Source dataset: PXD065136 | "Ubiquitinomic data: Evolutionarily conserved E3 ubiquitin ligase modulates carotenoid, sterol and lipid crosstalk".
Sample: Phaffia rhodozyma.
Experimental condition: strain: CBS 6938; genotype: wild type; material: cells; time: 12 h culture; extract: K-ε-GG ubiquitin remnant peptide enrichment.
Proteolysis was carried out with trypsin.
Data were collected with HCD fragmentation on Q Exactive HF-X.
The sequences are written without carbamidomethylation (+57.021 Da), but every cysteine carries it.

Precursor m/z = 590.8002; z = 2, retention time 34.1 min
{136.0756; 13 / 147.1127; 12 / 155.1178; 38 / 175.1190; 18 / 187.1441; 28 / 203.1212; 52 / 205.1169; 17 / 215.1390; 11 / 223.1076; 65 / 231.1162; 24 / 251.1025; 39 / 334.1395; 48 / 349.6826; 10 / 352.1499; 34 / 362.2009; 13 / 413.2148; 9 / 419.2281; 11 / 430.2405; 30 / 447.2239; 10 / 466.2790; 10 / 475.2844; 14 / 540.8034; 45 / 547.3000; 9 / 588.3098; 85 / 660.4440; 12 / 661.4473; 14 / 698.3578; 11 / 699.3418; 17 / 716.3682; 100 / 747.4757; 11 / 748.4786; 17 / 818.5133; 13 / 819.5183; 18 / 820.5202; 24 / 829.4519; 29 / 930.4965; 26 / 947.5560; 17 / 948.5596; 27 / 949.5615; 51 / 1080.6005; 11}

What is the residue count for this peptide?
Number of residues: 11.

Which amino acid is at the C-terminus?
That is arginine (R).

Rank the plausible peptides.
SYTIQGTPSAR
Estimated probability: 0.99

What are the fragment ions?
[(136.0756, "Imm-Y"), (175.1190, "y1"), (187.1441, "internal TI-CO"), (215.1390, "internal TI"), (223.1076, "a2"), (251.1025, "b2"), (334.1395, "b3-H2O"), (349.6826, "y7-H2O++"), (352.1499, "b3"), (413.2148, "y4-NH3"), (430.2405, "y4"), (447.2239, "b4-H2O"), (588.3098, "y6"), (698.3578, "y7-H2O"), (699.3418, "y7-NH3"), (716.3682, "y7"), (829.4519, "y8"), (930.4965, "y9")]

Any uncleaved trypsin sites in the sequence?
Missed sites: 0.

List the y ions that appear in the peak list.
y1, y4, y6, y7, y8 and y9.

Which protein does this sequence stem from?
Kinesin-domain-containing protein (A0A0F7SZ60), residues 255 to 265.